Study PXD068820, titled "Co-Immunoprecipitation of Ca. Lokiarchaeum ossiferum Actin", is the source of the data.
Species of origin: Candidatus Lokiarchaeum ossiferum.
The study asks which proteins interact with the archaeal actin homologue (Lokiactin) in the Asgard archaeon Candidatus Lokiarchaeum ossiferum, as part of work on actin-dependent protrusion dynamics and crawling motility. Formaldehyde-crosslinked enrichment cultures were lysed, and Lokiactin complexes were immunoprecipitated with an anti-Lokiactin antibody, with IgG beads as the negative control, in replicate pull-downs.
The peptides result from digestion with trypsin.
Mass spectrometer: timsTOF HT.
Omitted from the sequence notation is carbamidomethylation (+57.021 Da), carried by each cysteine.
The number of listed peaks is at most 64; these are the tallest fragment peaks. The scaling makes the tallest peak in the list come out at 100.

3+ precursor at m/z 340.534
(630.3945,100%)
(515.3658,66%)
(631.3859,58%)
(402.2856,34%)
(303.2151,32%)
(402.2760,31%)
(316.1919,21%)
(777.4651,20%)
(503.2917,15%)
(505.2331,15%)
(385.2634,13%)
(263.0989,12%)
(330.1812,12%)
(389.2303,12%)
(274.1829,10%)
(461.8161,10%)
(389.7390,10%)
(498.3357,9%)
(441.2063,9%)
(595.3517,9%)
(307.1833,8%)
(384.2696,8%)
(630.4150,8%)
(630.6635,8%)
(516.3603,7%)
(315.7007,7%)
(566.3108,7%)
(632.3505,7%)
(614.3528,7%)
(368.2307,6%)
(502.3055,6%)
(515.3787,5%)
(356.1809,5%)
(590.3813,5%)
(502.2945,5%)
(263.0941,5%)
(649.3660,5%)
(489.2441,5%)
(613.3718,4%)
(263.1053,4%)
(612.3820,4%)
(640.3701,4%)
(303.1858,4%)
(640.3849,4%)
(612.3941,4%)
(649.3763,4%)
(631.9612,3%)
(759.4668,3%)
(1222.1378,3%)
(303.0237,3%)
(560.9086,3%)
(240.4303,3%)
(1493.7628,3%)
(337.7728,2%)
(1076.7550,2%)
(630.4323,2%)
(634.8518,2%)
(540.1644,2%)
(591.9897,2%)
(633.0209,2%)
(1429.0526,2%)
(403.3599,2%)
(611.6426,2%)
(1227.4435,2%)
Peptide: EIFDIVRK
Match confidence: 0.99
PTMs: none | Monoisotopic mass: 1018.5811 Da | Explained intensity: 49% | Backbone bonds with an ion: 5 of 7 | Observed mass: 1018.580 Da | Order taken from the database: E1-I2, R7-K8
Annotated peaks: y2+ 303.2151, y3+ 402.2856, y4+ 515.3658, y5+ 630.3945, y5++ 315.7007, y6+ 777.4651, y6++ 389.2303, b4+ 505.2331, y3-H2O+ 384.2696, y3-NH3+ 385.2634, y4-NH3+ 498.3357, y5-H2O+ 612.3820, y5-NH3+ 613.3718, y5-NH3++ 307.1833, FD internal 263.1053